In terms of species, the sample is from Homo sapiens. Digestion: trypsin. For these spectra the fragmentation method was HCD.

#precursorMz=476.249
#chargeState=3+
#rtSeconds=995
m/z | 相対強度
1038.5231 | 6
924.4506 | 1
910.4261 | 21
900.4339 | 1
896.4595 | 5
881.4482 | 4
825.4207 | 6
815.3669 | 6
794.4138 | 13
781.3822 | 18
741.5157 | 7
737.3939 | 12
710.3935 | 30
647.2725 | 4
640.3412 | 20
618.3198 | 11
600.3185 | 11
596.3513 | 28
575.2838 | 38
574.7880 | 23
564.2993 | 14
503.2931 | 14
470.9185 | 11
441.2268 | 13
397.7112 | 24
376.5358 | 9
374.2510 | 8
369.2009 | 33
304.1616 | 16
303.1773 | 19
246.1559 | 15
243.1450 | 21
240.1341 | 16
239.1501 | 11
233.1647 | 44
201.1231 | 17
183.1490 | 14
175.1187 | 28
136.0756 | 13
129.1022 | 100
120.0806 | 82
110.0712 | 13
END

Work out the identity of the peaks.
120.08	F immonium
136.08	Y immonium
175.12	y1
233.16	a2
246.16	y2
374.25	y3
503.29	y4
574.79	y9-H2O²⁺
575.28	y9-NH3²⁺
618.32	y5
640.34	y10²⁺
781.38	y6
910.43	y7
924.45	b7
1038.52	y8

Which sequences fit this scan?
FIQKEYDEKAR, near certain

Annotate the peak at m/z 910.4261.
Identity of m/z 910.4261: y7 - the last 7 residues (EYDEKAR), charge 1+.

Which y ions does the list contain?
y1, y2, y3, y4, y5, y6, y7, y8 and y10.